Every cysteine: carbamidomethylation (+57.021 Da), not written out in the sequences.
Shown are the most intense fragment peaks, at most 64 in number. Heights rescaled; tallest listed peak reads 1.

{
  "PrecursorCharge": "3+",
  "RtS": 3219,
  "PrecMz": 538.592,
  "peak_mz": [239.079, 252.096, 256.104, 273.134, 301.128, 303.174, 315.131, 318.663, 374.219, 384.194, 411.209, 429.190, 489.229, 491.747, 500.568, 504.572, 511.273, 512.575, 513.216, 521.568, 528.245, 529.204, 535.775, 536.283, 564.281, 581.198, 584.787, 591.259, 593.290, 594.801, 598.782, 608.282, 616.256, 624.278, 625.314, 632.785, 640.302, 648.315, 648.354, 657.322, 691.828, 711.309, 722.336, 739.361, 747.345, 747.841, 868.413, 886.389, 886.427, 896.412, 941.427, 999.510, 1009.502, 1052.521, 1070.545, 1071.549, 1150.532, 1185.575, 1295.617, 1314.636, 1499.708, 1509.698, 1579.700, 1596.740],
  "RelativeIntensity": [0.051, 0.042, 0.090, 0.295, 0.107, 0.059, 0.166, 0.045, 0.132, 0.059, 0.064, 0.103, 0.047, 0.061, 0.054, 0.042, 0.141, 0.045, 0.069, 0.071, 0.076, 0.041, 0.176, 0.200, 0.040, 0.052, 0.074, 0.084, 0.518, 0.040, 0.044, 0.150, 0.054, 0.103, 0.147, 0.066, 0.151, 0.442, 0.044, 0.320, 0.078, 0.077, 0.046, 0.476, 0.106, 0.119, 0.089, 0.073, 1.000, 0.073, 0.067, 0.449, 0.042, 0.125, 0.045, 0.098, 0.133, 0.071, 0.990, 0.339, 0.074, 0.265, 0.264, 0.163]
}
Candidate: NWQDAIFNNHAQR
How sure: very high
Calculated monoisotopic mass: 1612.7495 Da
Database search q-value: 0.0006
Measured neutral mass: 1612.754 Da
Specificity: one end was not made by the enzyme
Order not fixed by the main ion series: Q12-R13
Peaks accounted for: 273.134 = a2; 301.128 = b2; 303.174 = y2; 315.131 = internal QDA; 374.219 = y3; 429.190 = b3; 491.747 = y8-NH3 2+; 511.273 = y4; 513.216 = internal FNNH; 535.775 = y9 2+; 593.290 = y10 2+; 608.282 = y5-NH3; 625.314 = y5; 648.315 = y11-H2O 2+; 657.322 = y11 2+; 711.309 = b6-NH3; 722.336 = y6-NH3; 739.361 = y6; 886.427 = y7; 999.510 = y8; 1070.545 = y9; 1185.575 = y10; 1295.617 = y11-H2O; 1499.708 = y12

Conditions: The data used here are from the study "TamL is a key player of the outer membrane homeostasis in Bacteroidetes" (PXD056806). In terms of species, the sample is from Flavobacterium johnsoniae. Conditions of this sample: medium: CYE medium. Enzymatic digestion was performed using trypsin. The spectra were recorded on timsTOF Pro.